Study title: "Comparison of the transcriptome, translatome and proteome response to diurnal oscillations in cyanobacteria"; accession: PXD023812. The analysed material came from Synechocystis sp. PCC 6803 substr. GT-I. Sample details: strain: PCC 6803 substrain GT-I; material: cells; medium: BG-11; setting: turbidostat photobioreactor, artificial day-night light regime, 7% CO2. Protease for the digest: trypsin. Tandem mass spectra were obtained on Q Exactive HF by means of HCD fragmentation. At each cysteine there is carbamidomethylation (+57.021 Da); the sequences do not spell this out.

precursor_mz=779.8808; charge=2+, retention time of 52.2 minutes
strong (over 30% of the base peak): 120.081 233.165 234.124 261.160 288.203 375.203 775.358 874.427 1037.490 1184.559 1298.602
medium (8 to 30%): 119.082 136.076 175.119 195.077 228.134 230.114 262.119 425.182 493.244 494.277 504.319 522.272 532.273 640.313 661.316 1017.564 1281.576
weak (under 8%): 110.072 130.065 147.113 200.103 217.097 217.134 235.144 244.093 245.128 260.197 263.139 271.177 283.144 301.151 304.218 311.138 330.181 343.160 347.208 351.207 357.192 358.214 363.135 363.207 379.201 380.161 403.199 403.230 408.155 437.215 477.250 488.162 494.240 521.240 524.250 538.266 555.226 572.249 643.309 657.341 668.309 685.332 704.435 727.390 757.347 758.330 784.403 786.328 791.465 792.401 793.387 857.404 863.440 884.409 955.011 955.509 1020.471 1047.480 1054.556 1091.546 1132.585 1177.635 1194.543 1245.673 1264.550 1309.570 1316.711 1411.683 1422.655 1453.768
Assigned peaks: y1 +R 175.12, y2 +I 288.20, y3 +D 403.23, y4 +E 532.27, y5 +E 661.32, y6 +N 775.36, y7 +V 874.43, y8 +Y 1037.49, y9 +F 1184.56, y10 +N 1298.60, y11 +L 1411.68, b2 +FL 261.16, b3 +N 375.20, b4 +F 522.27, b5 +Y 685.33, b6 +V 784.40, y2-NH3 271.18, y5-H2O 643.31, y6-H2O 757.35, y6-NH3 758.33, y7-NH3 857.40, y8-NH3 1020.47, y10-NH3 1281.58, b3-H2O 357.19, b5-NH3 668.31, a2 233.17, a3 347.21, a4 494.28, a5 657.34, internal LN 228.13, internal NF-CO 234.12, internal YV-CO 235.14, internal NE 244.09, internal NF 262.12, internal YV 263.14, internal FY-CO 283.14, internal FY 311.14, internal VNE 343.16, internal NFY 425.18, internal NEED 488.16, internal NFYV 524.25, internal LNFY 538.27, imm F 120.08, imm Y 136.08
Rank 1: FLNFYVNEEDIR - 99%
Modified residues: none; Chemical formula: C72H103N17O22; Mass error: +0.4 ppm; Matched intensity: 82%; Observed mass: 1557.747 Da; Order taken from the database: none
Likely also present: TQAQVDQLHALDPESSLPFIK (3+, m/z 779.74): y1 147.11, b2 230.11, y2 260.20, b3 301.15, y4 504.32, y6 704.44, y7 791.47, y9 1017.56, y10 1132.59, y11 1245.67, y12 1316.71, y13 1453.77